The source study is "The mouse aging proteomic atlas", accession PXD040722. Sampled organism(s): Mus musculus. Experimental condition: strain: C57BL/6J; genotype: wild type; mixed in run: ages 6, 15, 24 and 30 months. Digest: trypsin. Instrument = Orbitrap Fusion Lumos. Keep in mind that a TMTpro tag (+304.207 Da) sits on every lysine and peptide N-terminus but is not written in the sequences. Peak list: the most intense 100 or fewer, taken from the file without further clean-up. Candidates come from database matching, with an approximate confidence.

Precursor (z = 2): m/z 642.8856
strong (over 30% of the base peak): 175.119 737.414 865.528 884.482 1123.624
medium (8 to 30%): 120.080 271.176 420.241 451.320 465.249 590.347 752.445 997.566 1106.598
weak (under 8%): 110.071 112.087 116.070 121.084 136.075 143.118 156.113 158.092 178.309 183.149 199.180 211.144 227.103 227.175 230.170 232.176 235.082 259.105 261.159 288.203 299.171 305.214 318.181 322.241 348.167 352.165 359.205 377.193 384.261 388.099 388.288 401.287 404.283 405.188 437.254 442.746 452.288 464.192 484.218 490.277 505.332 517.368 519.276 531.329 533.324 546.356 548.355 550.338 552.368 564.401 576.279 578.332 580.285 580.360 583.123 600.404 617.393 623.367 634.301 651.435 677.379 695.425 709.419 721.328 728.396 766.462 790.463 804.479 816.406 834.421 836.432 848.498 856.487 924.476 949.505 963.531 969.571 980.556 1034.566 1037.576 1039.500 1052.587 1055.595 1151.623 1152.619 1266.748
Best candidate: DIGFFIIR (firm)
Mods: only the fixed ones
Elemental formula: C56[13C]7H98N12[15N]2O14
Calculated mass: 1283.7562 Da
Precursor mass error: +0.3 ppm
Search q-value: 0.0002
From protein: GRB2-related adaptor protein 2 (Grap2, O89100)
Residues: 76-83
Taxon: Mus musculus
Observed mass: 1283.757 Da
Order not shown by the fragments: none
Peak labels:
112.087: R-NH3 immonium
120.080: F immonium
121.084: F immonium isotope
158.092: y1-NH3
175.119: y1
199.180: int(II-CO)
227.175: int(II)
261.159: int(FI)
271.176: y2-NH3
288.203: y2
305.214: intact tag
318.181: int(IGF)
352.165: int(GFF)
384.261: y3-NH3
401.287: y3
420.241: b1
465.249: int(IGFF)
505.332: a2
531.329: y4-NH3
533.324: b2
548.355: y4
590.347: b3
695.425: y5
709.419: a4
737.414: b4
752.445: y6
848.498: y7-NH3
856.487: a5
865.528: y7
884.482: b5
969.571: a6
997.566: b6